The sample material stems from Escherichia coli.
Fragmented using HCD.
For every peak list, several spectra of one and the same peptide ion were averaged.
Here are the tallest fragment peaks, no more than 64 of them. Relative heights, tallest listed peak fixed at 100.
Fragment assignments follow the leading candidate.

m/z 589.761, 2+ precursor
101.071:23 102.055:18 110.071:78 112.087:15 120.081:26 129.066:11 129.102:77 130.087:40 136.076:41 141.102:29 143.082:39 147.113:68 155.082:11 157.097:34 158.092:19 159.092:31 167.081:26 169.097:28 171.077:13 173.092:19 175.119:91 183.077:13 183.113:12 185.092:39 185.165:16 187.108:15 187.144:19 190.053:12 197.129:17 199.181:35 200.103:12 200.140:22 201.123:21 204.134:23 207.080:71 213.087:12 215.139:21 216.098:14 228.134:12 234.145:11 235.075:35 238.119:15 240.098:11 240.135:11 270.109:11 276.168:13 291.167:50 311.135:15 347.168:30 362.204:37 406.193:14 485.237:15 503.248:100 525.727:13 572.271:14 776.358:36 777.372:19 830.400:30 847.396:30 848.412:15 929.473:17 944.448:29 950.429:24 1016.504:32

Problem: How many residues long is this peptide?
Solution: Residue count: 11.

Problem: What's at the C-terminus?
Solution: The residue is lysine (K).

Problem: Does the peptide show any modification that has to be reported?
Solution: Yes, this peptide carries oxidation on M1.

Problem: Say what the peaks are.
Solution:
147.11	y1
234.15	y2
291.17	y3
406.19	y4
503.25	y5
776.36	y7
847.40	y8
944.45	y9
235.08	b2
129.10	y1-H2O
130.09	y1-NH3
485.24	y5-H2O
572.27	y6-H2O
171.08	b2-CH4SO
207.08	a2
270.11	PDG internal
159.09	imm W
777.37	y7+i
848.41	y8+i

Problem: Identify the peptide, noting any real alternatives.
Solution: M[Oxidation]SPAWSPDGSK
Confidence: confident